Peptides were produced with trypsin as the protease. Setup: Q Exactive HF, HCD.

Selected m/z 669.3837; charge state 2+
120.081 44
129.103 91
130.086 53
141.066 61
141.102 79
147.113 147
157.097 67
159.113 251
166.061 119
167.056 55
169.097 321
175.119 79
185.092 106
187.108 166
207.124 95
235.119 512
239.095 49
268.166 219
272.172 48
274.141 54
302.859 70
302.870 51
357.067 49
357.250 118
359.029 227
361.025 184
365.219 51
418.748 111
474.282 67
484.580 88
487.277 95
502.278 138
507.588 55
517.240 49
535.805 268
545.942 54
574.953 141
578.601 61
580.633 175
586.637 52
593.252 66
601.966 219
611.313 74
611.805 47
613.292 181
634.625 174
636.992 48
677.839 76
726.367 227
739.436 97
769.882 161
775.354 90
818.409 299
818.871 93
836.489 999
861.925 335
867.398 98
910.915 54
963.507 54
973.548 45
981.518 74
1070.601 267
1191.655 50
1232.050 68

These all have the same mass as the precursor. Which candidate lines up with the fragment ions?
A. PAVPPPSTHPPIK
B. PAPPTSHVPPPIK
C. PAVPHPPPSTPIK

Selected: C, PAVPHPPPSTPIK. Ion matches (b and y): 11 for A, 5 for B and 15 for C.

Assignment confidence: confident
Annotated peaks:
y8 836.489
b2 169.097
y10^2 535.805
y10 1070.601
b3 268.166
y1 147.113
b5 502.278
y3 357.250
y8^2 418.748
y7 739.436
y9^2 487.277
y1-18 129.103
a2 141.102
b10 981.518
a5 474.282
b10-18 963.507
y1-17 130.086
b4 365.219
b12 1191.655
y9 973.548